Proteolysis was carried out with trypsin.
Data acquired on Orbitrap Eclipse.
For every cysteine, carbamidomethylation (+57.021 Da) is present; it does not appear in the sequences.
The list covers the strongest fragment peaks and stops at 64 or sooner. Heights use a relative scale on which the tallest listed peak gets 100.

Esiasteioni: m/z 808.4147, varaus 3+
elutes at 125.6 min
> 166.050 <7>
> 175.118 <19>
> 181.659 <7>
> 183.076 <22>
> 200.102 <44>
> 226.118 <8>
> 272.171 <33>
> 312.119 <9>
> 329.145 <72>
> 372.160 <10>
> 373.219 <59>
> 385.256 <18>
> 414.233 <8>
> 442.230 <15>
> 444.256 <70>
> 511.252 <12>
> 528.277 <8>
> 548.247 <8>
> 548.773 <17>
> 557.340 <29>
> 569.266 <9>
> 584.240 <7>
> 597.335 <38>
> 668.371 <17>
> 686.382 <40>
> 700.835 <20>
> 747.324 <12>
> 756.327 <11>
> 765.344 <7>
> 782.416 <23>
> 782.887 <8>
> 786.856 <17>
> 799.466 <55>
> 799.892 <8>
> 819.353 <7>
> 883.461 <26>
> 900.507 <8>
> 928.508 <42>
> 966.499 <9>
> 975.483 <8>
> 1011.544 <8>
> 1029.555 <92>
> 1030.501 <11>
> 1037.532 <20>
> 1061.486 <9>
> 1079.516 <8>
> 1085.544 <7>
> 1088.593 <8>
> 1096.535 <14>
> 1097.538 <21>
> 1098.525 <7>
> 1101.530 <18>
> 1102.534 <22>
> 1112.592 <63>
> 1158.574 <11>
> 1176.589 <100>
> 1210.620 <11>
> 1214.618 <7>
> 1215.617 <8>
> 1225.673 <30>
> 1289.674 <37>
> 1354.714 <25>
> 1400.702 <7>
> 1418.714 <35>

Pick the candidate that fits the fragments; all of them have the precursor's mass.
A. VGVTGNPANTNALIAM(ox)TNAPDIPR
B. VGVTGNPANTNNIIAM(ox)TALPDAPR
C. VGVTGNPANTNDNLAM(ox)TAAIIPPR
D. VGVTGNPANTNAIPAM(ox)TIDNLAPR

A, that is, VGVTGNPANTNALIAM(ox)TNAPDIPR.

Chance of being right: 0.99
Ions assigned: y1+ at 175.118, y2+ at 272.171, y3+ at 385.256, y5+ at 597.335, y6+ at 668.371, y7+ at 782.416, y8+ at 883.461, y8++ at 442.230, y9+ at 1030.501, y10+ at 1101.530, y11+ at 1214.618, b5+ at 414.233, b6+ at 528.277, b12+ at 1096.535, y9-CH4SO+ at 966.499, y10-CH4SO+ at 1037.532, b6-NH3+ at 511.252, b12-NH3+ at 1079.516, y10+ iso1 at 1102.534, y11+ iso1 at 1215.617
Looks chimeric with: AQEIM(ox)TELEIAPTR/2 at m/z 809.41, with b2+ at 200.102, b3+ at 329.145, y3+ at 373.219, y4+ at 444.256, y5+ at 557.340, y6+ at 686.382, y7+ at 799.466, b7+ at 819.353, y8+ at 928.508, y9+ at 1029.555, b9+ at 1061.486, y10+ at 1176.589, y11+ at 1289.674, y12+ at 1418.714